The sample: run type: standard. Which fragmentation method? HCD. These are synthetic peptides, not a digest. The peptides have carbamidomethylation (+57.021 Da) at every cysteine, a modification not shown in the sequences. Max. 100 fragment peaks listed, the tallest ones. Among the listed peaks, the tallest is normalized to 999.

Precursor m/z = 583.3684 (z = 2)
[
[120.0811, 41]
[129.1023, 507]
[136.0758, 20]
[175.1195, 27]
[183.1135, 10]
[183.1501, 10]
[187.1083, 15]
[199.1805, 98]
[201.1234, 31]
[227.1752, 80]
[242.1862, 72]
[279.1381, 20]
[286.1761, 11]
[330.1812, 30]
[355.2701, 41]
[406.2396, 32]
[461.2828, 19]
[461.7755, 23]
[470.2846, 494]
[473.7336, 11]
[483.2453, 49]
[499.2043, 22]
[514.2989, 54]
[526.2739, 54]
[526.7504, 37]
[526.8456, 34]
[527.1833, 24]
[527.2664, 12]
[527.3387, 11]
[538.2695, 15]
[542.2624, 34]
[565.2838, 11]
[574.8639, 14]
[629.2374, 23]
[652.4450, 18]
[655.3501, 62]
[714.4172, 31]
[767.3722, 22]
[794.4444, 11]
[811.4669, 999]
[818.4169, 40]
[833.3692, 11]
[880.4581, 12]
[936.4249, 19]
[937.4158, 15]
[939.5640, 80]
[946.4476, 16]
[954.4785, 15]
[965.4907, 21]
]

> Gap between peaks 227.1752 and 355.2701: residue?
The distance between the peaks is 128.0949, which fits the residue mass of lysine (K), 128.0950.

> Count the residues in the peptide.
10 residues in total.

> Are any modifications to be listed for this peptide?
Nope.

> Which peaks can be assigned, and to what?
175.1195: y(1), 514.2989: y(4), 714.4172: y(6), 811.4669: y(7), 406.2396: y(7)^2+, 939.5640: y(8), 470.2846: y(8)^2+, 227.1752: b(2), 355.2701: b(3), 652.4450: b(6), 794.4444: y(7)-17, 461.2828: y(8)-18^2+, 461.7755: y(8)-17^2+, 199.1805: a(2), 574.8639: p-17^2+, 183.1135: internal SI-18, 201.1234: internal SI, 242.1862: internal LK

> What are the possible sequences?
ILKPSIPLER
Chance of being right: 99%

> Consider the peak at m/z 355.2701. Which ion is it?
You are looking at b(3) at m/z 355.2701, which corresponds to the first 3 residues (ILK), charge 1+.